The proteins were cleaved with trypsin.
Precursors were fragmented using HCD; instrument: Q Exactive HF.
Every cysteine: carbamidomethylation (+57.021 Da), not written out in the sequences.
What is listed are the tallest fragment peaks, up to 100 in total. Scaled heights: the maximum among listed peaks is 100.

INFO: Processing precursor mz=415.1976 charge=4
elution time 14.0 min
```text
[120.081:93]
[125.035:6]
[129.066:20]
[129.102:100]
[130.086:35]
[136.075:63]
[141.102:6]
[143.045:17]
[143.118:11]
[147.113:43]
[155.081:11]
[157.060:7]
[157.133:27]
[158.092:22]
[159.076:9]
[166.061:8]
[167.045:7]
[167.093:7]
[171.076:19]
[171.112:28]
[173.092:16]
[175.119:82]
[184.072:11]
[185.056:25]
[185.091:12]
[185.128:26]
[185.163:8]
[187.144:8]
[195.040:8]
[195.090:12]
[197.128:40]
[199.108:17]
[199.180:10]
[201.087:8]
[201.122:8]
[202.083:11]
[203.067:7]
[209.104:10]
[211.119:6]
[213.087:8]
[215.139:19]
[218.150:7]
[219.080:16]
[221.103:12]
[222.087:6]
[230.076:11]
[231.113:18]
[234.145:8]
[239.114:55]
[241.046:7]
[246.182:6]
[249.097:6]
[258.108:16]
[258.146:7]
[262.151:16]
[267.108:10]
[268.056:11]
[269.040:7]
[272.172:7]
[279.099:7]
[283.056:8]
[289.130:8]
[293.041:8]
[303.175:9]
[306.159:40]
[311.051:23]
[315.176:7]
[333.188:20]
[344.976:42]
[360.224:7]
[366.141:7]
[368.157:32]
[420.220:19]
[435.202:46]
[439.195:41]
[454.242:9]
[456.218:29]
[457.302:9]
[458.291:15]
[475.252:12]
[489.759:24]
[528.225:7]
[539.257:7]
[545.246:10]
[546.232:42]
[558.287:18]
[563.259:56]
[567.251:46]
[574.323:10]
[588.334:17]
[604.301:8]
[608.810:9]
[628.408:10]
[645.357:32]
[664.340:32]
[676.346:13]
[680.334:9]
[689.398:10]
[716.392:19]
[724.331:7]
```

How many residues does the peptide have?
15 residues.

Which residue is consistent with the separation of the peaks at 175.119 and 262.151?
It works out to 87.032, which fits serine (S) (residue mass 87.032).

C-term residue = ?
R, arginine.

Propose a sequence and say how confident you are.
NDDPTHASRPFSASR
Probability: 0.99

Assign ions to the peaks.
{"imm. F": 120.081, "y1": 175.119, "y6": 664.340, "y9++": 489.759, "y1-NH3": 158.092, "y3": 333.188, "y4": 420.220, "y10++": 558.287, "y2": 262.151, "a2": 202.083, "b2": 230.076, "y11++": 608.810, "y8++": 454.242, "y3-H2O": 315.176}
Likely also present: THEAQIQEMR/3 at m/z 414.87, with b2 239.114, y2 306.159, b3 368.157, y3 435.202, b4 439.195, y4 563.259, b5 567.251, y5 676.346, b6 680.334